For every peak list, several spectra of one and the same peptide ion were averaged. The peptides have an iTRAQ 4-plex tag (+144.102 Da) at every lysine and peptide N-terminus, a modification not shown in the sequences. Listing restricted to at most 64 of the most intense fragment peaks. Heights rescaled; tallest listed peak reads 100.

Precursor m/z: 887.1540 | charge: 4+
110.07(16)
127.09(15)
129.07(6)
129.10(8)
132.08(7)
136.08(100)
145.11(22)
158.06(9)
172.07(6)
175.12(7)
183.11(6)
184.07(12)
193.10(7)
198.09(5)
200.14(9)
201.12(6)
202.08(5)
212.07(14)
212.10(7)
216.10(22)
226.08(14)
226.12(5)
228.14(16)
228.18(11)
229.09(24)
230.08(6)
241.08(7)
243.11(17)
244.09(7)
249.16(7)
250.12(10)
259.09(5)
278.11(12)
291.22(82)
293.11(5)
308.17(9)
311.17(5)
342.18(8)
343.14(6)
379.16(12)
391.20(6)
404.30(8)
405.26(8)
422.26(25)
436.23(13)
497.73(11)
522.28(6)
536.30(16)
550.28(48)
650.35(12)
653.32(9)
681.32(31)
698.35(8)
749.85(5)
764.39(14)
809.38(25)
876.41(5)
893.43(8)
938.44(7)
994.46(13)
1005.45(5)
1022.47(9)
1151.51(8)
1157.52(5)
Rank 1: YQNMQQGYNNLTNYINQYEEENNNMK
Match confidence: very strong
Chemical formula: C145[13C]6H225N41[15N]2O52S2 | Matched intensity: 76% | Backbone bonds with an ion: 15 of 25 | From protein: Reticulocyte-binding protein homolog 1 (RH1, P86148) | Protein positions: 821-846 | Taxon: Plasmodium falciparum | Order taken from the database: Q6-G7, N9-Y18
Fragment assignments:
* 136.08 = imm(Y)
* 145.11 = cleaved tag
* 198.09 = internal TN-H2O
* 200.14 = internal NL-CO
* 216.10 = internal TN
* 226.08 = internal EN-H2O
* 228.14 = internal NL
* 229.09 = internal NN
* 241.08 = internal EE-H2O
* 243.11 = internal QN
* 244.09 = internal EN
* 250.12 = internal YN-CO
* 259.09 = internal EE
* 278.11 = internal YN
* 291.22 = y1
* 293.11 = internal YE
* 308.17 = b1
* 342.18 = internal NNL
* 343.14 = internal NNN
* 379.16 = internal TNY
* 391.20 = internal NYI
* 422.26 = y2
* 436.23 = b2
* 522.28 = a3
* 536.30 = y3
* 550.28 = b3
* 650.35 = y4
* 653.32 = a4
* 681.32 = b4
* 749.85 = y23++++
* 764.39 = y5
* 809.38 = b5
* 876.41 = y6-NH3
* 893.43 = y6
* 994.46 = b7
* 1005.45 = y7-NH3
* 1022.47 = y7
* 1151.51 = y8
* 1157.52 = b8

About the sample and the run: Organism(s): Plasmodium falciparum. The spectra were recorded with HCD fragmentation.